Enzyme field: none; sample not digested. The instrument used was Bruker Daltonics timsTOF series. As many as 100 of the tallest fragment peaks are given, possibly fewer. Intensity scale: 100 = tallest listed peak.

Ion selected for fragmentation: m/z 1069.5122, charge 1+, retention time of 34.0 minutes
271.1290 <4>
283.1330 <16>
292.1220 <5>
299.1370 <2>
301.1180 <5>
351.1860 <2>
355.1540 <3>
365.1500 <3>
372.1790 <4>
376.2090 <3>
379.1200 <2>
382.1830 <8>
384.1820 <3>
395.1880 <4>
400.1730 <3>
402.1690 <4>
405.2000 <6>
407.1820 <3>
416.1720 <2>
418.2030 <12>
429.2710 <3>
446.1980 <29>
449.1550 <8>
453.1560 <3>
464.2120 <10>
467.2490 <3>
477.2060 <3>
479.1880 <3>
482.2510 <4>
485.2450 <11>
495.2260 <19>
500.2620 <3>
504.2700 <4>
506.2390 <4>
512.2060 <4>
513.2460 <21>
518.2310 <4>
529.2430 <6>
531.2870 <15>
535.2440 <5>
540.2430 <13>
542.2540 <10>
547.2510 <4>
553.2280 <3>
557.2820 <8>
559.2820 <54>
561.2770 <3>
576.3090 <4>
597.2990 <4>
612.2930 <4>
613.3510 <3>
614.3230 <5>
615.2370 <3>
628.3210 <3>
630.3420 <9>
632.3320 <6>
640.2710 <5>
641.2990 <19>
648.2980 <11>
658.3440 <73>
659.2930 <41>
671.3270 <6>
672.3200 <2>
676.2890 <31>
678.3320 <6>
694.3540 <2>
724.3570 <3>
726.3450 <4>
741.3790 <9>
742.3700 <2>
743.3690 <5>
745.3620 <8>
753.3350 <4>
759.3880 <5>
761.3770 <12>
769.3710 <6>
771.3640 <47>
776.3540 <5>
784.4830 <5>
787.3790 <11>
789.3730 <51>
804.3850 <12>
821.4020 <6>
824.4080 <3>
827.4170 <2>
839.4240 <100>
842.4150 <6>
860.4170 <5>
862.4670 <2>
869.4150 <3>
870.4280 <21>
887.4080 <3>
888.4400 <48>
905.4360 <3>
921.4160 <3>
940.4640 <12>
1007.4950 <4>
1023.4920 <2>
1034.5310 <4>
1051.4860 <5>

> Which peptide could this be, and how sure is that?
ETPGQYLVY
Reliability: near certain, 99%

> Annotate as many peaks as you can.
ion	m/z
internal-PGQ	283.1330
internal-QY	292.1220
internal-TPGQ	384.1820
internal-PGQY	446.1980
internal-PGQYL	559.2820
a6	648.2980
internal-PGQYLV	658.3440
b6	676.2890
y6	742.3700
a7	761.3770
b7-H2O	771.3640
b7	789.3730
y7	839.4240
b8-H2O	870.4280
b8	888.4400
y8	940.4640